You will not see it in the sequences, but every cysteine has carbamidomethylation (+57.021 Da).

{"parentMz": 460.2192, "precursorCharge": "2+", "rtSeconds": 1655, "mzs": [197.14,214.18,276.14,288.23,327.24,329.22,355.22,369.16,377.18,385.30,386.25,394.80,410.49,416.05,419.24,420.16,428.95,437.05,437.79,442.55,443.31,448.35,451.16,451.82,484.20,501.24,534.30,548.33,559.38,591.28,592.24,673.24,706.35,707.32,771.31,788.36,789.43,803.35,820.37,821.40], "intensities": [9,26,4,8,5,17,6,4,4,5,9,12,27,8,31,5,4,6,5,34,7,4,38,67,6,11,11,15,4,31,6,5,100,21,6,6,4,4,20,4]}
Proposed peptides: {"VNDGDMRL": "99%"}
Explained intensity: 65%
Cleavages seen: 7 of 7
Source protein: Galectin-3-binding protein (LGALS3BP, Q08380)
Observed mass: 918.424 Da
Annotation:
mz,ion
197.14,b2-NH3
214.18,b2
288.23,y2
329.22,b3
369.16,b4-NH3
386.25,b4
394.80,b7++
419.24,y3
420.16,y3 M+1
451.16,precursor-H2O++
484.20,b5-NH3
501.24,b5
534.30,y4
591.28,y5
592.24,y5 M+1
706.35,y6
707.32,y6 M+1
771.31,b7-NH3
788.36,b7
789.43,b7 M+1
803.35,y7-NH3
820.37,y7
821.40,y7 M+1

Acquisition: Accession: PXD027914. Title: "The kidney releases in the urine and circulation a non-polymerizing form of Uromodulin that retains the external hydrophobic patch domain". The sample analysed here came from Homo sapiens. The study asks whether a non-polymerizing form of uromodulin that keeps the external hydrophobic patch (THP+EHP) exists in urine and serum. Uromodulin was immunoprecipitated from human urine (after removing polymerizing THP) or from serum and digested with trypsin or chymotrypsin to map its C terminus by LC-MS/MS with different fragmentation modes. Recorded for this sample: method: Orbitrap Fusion Lumos, chymotrypsin digest, CID. The digestion used chymotrypsin. Acquired with CID fragmentation. The fragment scans are low resolution (about ±0.5 m/z).